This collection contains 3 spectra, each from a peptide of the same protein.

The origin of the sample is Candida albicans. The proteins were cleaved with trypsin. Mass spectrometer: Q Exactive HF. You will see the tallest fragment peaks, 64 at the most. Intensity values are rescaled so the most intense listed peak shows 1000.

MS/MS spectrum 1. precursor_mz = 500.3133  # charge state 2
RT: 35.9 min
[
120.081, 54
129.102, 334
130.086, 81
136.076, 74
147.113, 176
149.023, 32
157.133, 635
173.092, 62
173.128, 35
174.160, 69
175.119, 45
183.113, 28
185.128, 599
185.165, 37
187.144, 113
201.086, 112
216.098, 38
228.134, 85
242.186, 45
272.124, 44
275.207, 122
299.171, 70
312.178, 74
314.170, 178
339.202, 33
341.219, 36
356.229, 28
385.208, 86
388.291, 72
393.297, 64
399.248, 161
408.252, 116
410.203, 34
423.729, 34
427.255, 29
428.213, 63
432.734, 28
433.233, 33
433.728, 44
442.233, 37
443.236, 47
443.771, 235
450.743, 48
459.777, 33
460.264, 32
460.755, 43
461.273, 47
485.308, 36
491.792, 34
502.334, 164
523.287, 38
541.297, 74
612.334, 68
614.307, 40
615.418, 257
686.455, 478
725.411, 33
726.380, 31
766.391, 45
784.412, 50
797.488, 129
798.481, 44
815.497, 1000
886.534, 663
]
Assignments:
- 147.113: y1+
- 275.207: y2+
- 388.291: y3+
- 502.334: y4+
- 615.418: y5+
- 686.455: y6+
- 815.497: y7+
- 408.252: y7++
- 886.534: y8+
- 443.771: y8++
- 185.128: b2+
- 314.170: b3+
- 385.208: b4+
- 612.334: b6+
- 725.411: b7+
- 129.102: y1-H2O+
- 130.086: y1-NH3+
- 485.308: y4-NH3+
- 797.488: y7-H2O+
- 399.248: y7-H2O++
- 157.133: a2+
- 173.092: AE-CO internal
- 201.086: AE internal
- 228.134: LN internal
- 242.186: LK internal
- 272.124: AEA internal
- 299.171: ALN internal
- 341.219: LNL internal
- 356.229: NLK internal
- 428.213: EALN internal
Proposed sequence: LAEALNLKK [almost certain, 99%]

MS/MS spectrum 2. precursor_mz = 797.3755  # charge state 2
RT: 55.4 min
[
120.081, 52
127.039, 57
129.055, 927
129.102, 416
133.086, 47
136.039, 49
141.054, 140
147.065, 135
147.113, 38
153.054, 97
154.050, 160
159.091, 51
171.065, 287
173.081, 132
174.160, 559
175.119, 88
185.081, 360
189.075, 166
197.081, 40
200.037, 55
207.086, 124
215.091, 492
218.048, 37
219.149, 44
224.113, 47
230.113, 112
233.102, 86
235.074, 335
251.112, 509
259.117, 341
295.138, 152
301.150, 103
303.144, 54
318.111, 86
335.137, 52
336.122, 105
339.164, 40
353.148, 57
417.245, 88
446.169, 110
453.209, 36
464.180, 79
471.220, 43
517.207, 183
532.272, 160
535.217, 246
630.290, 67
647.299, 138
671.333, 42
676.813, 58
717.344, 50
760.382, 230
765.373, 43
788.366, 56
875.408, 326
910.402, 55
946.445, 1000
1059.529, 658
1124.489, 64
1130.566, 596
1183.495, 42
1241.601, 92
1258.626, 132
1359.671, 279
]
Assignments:
- 175.119: y1+
- 417.245: y3+
- 532.272: y4+
- 647.299: y5+
- 760.382: y6+
- 875.408: y7+
- 946.445: y8+
- 1059.529: y9+
- 1130.566: y10+
- 1258.626: y11+
- 1359.671: y12+
- 235.074: b2+
- 336.122: b3+
- 464.180: b4+
- 535.217: b5+
- 1241.601: y11-NH3+
- 671.333: y12-H2O++
- 318.111: b3-H2O+
- 446.169: b4-H2O+
- 471.220: b5-CH4SO+
- 517.207: b5-H2O+
- 630.290: b6-H2O+
- 765.373: precursor-CH4SO++
- 788.366: precursor-H2O++
- 230.113: TQ internal
- 301.150: TQA internal
Proposed sequence: SM[+15.9949]TQAIADIDDLER [almost certain, 99%]

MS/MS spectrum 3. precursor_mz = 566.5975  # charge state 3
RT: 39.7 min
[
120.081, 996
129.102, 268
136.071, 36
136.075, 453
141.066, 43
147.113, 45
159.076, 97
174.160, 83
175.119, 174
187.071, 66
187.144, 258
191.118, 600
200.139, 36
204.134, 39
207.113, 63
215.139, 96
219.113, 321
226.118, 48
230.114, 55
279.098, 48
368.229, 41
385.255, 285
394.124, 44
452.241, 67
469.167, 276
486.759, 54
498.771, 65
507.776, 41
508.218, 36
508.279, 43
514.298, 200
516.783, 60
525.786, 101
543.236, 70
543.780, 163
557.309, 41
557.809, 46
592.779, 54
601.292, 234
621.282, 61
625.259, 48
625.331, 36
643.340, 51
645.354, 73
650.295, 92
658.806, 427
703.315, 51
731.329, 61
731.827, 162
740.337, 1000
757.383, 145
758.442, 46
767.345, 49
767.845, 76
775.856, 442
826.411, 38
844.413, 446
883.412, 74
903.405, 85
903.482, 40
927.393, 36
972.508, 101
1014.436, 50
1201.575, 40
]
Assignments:
- 175.119: y1+
- 385.255: y3+
- 514.298: y4+
- 643.340: y5+
- 757.383: y6+
- 844.413: y7+
- 972.508: y8+
- 486.759: y8++
- 543.780: y9++
- 1201.575: y10+
- 601.292: y10++
- 658.806: y11++
- 740.337: y12++
- 775.856: y13++
- 219.113: b2+
- 368.229: y3-NH3+
- 625.331: y5-H2O+
- 826.411: y7-H2O+
- 592.779: y10-NH3++
- 650.295: y11-NH3++
- 731.329: y12-H2O++
- 731.827: y12-NH3++
- 767.345: y13-NH3++
- 191.118: a2+
- 279.098: YD internal
- 394.124: YDD internal
- 120.081: Imm-F
- 136.075: Imm-Y
- 767.845: y13-NH3++ M+1
Proposed sequence: FAYDDNKSNEEPLR [almost certain, 99%]

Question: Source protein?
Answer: Septicolysin (CAALFM_CR06510WA, A0A1D8PT83).

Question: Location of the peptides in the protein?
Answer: LAEALNLKK (3-11), FAYDDNKSNEEPLR (70-83), SMTQAIADIDDLER (84-97).

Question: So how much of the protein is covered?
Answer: The peptides include 37 of the 160 residues of the protein (23%).